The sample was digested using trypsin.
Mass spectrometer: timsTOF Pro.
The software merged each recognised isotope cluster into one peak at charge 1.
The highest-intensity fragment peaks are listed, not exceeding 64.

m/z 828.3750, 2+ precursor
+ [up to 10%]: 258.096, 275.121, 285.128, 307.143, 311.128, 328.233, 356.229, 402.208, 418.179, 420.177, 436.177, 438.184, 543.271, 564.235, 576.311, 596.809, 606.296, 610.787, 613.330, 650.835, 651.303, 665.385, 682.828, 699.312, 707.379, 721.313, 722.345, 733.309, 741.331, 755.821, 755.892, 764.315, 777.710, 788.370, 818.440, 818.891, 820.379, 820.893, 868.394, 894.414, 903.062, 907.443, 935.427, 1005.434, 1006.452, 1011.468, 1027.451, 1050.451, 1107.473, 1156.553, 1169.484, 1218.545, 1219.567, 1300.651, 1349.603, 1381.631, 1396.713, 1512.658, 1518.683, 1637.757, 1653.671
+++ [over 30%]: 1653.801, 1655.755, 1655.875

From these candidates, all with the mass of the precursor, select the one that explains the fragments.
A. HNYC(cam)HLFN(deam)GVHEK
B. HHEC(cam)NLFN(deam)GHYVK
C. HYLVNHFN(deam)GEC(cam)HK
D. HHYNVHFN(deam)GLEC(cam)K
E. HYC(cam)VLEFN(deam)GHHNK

D, that is, HHYNVHFN(deam)GLEC(cam)K.

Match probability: 0.99
Peak identities:
b2+: 275.121
y2+: 307.143
y3-H2O+: 418.179
b3-H2O+: 420.177
y3+: 436.177
b3+: 438.184
y5+: 606.296
b10++: 610.787
b5+: 651.303
y6+: 721.313
b6+: 788.370
y7+: 868.394
b7+: 935.427
y8+: 1005.434
b8+: 1050.451
b9+: 1107.473
y10+: 1218.545
b11+: 1349.603
y11+: 1381.631
y12+: 1518.683